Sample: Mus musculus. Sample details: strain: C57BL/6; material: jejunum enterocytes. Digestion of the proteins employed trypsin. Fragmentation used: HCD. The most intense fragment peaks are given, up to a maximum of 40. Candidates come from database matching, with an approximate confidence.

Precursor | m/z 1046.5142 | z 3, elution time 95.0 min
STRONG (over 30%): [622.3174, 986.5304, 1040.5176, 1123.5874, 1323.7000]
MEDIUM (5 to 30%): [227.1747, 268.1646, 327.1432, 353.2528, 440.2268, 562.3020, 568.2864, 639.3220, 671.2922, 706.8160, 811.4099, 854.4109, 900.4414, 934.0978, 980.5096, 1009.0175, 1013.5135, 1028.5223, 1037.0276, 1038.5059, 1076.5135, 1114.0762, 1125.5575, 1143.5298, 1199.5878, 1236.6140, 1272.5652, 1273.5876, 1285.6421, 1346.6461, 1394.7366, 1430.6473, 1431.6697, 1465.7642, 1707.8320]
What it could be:
* (+42.01)-HFLQATGC(+57.02)SVESALEAASLHPAQMLGLEK (confidence 0.75)
Measured neutral mass: 3136.521 Da
Fragment annotation: [(327.14, "b2"), (440.23, "b3"), (562.30, "y10²⁺"), (568.29, "b4"), (639.32, "b5"), (671.29, "b12-H2O²⁺"), (706.82, "b13-H2O²⁺"), (986.53, "y9"), (1040.52, "prec-H2O³⁺"), (1076.51, "b20²⁺"), (1123.59, "y10"), (1143.53, "b10"), (1199.59, "y23²⁺"), (1272.57, "b11"), (1285.64, "y25²⁺"), (1323.70, "y12"), (1346.65, "b25²⁺"), (1394.74, "y13"), (1430.65, "b13"), (1465.76, "y14")]